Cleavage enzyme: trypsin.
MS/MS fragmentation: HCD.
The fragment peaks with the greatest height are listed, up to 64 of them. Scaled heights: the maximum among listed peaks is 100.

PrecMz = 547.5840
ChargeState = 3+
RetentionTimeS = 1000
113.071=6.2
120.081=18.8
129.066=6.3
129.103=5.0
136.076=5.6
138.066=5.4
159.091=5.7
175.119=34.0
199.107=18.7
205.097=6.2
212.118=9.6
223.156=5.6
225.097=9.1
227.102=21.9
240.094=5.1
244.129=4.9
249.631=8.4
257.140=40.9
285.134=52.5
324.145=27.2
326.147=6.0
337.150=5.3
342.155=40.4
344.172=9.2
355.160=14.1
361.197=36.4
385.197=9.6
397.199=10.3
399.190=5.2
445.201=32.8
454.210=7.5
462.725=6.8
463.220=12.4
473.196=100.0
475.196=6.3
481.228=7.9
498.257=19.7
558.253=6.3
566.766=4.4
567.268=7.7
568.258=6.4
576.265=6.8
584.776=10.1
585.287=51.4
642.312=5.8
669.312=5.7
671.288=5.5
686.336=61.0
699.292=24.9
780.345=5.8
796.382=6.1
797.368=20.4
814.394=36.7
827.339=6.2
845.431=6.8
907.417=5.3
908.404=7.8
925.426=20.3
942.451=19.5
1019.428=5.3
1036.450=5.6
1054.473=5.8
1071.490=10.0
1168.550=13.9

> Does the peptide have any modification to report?
No reportable modification.

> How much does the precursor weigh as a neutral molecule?
1639.730 Da = 3 × (m/z − 1.00728).

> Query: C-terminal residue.
R, that is, arginine.

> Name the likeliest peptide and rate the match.
HFGMPEQQTSHWR (confident, 99%)

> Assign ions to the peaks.
F immonium at 120.081, W immonium at 159.091, y1 at 175.119, internal PE-CO at 199.107, internal FG at 205.097, internal SH at 225.097, internal PE at 227.102, y3²⁺ at 249.631, a2 at 257.140, b2 at 285.134, b3-H2O at 324.145, internal TSH at 326.147, internal PEQ-H2O at 337.150, b3 at 342.155, y2-NH3 at 344.172, internal PEQ at 355.160, y2 at 361.197, y6-NH3²⁺ at 399.190, a4 at 445.201, y7-H2O²⁺ at 462.725, y7-NH3²⁺ at 463.220, b4 at 473.196, y3-NH3 at 481.228, y3 at 498.257, y4-NH3 at 568.258, y9-NH3²⁺ at 576.265, y9²⁺ at 584.776, y4 at 585.287, y5-NH3 at 669.312, y5 at 686.336, b6 at 699.292, y6-H2O at 796.382, y6-NH3 at 797.368, y6 at 814.394, y7-NH3 at 925.426, y7 at 942.451, y8-NH3 at 1054.473, y8 at 1071.490, y9 at 1168.550

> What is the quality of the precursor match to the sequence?
The calculated value is m/z 547.5844, and the resulting error is -0.7 ppm.

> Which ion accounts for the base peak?
The ion observed at m/z 473.196 is b4. It represents the first 4 residues (HFGM), charge 1+.

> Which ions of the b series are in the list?
b2, b3, b4 and b6.